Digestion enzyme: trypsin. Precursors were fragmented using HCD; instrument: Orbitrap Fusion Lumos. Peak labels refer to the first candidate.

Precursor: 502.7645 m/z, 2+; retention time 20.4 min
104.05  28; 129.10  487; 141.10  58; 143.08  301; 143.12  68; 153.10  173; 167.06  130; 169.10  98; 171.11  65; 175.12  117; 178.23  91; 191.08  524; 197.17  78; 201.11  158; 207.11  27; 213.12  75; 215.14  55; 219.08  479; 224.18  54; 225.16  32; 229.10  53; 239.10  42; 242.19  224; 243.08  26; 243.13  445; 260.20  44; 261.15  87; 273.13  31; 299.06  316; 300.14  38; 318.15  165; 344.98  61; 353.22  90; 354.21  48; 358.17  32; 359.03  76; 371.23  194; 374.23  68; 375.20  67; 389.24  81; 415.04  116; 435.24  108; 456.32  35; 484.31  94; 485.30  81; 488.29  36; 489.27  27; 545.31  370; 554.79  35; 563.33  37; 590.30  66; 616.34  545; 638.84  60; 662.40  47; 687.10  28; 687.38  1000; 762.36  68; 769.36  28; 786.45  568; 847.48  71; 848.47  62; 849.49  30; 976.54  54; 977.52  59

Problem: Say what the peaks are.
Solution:
  104.05 Imm-M
  143.08 int(AA)
  143.12 int(VA-CO)
  171.11 int(VA)
  175.12 y1
  191.08 a2
  219.08 b2
  300.14 b3-H2O
  318.15 b3
  358.17 y3-NH3
  375.20 y3
  488.29 y4
  545.31 y5
  616.34 y6
  687.38 y7
  786.45 y8

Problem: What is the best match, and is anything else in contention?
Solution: SMVAAGLAER, 99%

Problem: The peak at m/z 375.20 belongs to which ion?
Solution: Identity of m/z 375.20: y3 - the last 3 residues (AER), charge 1+.

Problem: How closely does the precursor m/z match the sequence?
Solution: That is an error of +2.4 ppm, since the calculated m/z is 502.7633.